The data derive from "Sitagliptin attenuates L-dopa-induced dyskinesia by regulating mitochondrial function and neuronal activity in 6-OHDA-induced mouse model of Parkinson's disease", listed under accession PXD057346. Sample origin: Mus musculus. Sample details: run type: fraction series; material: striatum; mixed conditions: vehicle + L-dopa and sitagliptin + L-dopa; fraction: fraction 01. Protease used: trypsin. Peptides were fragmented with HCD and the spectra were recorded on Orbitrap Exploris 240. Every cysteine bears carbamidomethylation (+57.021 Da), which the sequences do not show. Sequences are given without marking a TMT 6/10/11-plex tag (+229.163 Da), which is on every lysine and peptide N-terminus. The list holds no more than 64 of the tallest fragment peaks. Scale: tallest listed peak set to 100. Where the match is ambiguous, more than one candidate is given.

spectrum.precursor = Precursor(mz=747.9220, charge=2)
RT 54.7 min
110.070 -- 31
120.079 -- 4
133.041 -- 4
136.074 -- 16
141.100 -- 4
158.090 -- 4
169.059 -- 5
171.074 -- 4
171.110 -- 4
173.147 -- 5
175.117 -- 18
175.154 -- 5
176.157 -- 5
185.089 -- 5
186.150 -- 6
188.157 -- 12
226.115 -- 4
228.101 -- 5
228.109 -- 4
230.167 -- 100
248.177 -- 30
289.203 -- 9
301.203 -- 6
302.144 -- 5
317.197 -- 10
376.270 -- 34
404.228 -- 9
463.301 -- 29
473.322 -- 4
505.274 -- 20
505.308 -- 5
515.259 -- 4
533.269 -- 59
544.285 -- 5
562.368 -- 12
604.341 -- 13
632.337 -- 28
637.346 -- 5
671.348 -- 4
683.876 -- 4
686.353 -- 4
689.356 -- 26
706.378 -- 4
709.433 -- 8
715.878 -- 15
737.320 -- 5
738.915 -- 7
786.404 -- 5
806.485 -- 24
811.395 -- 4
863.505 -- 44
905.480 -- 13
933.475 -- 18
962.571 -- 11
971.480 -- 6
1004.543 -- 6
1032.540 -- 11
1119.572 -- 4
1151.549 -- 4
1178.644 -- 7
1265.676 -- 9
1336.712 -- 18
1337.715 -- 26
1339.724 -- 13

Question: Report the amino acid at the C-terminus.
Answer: Lysine (K).

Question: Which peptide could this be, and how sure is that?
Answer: SSEVGPFVSK
Confidence: firm, 99%

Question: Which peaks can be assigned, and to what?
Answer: 120.08 [immonium F] | 230.17 [cleaved tag] | 289.20 [a1] | 302.14 [internal GPF] | 317.20 [b1] | 376.27 [y1] | 404.23 [b2] | 463.30 [y2] | 505.27 [a3] | 515.26 [b3-H2O] | 533.27 [b3] | 562.37 [y3] | 604.34 [a4] | 632.34 [b4] | 671.35 [b5-H2O] | 689.36 [b5] | 709.43 [y4] | 738.92 [prec-H2O 2+] | 786.40 [b6] | 806.49 [y5] | 863.51 [y6] | 905.48 [a7] | 933.48 [b7] | 962.57 [y7] | 1004.54 [a8] | 1032.54 [b8] | 1119.57 [b9] | 1178.64 [y9]

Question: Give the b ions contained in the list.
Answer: b1, b2, b3, b4, b5, b6, b7, b8 and b9.

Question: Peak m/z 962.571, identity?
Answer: The m/z 962.571 peak is y7, meaning the last 7 residues (VGPFVSK), charge 1+.

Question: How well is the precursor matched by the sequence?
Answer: The error is -13.4 ppm, given a calculated m/z of 747.9320.